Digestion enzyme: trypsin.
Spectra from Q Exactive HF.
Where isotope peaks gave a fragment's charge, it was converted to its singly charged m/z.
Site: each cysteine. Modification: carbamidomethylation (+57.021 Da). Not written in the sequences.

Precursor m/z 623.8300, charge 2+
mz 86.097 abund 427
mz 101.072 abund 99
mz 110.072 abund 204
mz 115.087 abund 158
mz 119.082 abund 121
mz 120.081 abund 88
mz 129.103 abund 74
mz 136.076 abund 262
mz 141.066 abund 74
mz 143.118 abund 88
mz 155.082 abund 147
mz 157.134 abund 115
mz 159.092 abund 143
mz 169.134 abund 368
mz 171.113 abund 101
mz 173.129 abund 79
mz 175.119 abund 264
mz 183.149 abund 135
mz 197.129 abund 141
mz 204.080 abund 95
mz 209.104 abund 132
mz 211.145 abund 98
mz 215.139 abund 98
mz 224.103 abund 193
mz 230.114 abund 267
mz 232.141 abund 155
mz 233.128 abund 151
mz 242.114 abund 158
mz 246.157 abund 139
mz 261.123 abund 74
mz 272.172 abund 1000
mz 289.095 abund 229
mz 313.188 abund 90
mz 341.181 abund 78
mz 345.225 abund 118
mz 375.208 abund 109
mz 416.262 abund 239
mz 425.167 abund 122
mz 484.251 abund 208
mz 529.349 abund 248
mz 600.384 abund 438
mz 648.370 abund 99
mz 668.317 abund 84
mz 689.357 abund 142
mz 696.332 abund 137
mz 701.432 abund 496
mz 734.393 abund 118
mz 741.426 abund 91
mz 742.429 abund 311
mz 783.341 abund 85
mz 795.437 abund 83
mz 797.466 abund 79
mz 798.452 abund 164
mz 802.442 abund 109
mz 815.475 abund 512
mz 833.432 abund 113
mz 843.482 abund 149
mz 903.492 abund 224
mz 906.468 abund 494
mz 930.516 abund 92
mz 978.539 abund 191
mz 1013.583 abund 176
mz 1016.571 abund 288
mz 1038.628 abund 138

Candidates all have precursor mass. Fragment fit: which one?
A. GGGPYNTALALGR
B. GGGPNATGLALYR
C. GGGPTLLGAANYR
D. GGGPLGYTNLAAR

Choice A (GGGPYNTALALGR).

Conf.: firm
Peak assignments: L/I immonium 86.097 | Y immonium 136.076 | y1 175.119 | y2 232.141 | y3 345.225 | y4 416.262 | y5 529.349 | y6 600.384 | y7 701.432 | y8-H2O 797.466 | y8-NH3 798.452 | y8 815.475 | y9 978.539